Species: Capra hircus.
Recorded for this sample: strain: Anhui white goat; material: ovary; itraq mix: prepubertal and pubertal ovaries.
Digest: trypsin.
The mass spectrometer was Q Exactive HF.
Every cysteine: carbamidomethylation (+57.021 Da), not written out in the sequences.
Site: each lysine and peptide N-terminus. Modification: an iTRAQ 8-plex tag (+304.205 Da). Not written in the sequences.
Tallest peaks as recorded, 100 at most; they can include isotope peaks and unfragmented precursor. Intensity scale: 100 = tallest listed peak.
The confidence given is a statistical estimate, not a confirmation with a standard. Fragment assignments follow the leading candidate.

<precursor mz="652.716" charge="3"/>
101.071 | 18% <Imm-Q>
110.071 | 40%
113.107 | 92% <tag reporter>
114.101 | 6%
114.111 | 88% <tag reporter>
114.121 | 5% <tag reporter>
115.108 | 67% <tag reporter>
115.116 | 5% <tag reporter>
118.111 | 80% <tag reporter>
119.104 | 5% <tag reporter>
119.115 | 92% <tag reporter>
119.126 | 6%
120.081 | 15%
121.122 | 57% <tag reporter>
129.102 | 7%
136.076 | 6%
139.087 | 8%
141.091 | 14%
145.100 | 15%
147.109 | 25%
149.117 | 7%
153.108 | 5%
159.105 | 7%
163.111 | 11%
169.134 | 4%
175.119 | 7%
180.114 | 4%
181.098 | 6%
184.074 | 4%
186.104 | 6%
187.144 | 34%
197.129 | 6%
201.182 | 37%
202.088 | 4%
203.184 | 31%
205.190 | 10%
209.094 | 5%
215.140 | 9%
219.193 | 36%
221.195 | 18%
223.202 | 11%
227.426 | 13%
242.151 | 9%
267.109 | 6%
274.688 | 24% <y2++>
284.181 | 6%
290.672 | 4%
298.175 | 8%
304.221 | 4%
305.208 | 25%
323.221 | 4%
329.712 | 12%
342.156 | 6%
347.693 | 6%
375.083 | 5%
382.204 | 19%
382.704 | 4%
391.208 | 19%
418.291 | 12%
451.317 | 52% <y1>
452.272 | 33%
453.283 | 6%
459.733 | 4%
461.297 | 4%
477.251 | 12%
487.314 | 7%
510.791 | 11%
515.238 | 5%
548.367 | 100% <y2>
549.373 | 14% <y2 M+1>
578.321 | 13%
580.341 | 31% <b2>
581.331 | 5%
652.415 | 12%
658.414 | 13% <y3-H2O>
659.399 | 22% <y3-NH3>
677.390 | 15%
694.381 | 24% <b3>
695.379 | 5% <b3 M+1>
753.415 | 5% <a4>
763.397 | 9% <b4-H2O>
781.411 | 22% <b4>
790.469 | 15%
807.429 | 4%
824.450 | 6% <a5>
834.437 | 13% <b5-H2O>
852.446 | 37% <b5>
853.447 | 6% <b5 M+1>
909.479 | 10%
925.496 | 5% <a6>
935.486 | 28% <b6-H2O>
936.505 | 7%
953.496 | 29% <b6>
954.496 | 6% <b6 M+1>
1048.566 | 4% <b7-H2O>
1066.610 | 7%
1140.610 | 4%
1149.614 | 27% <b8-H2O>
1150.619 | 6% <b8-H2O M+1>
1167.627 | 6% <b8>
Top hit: FQNSATLTIQPK
ID confidence: confident
Calculated mass: 1955.1301 Da
Explained intensity: 58%
Bond coverage: 8 of 11
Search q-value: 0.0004
Stretches of unproven order: F1-Q2, L7-T8, I9-Q10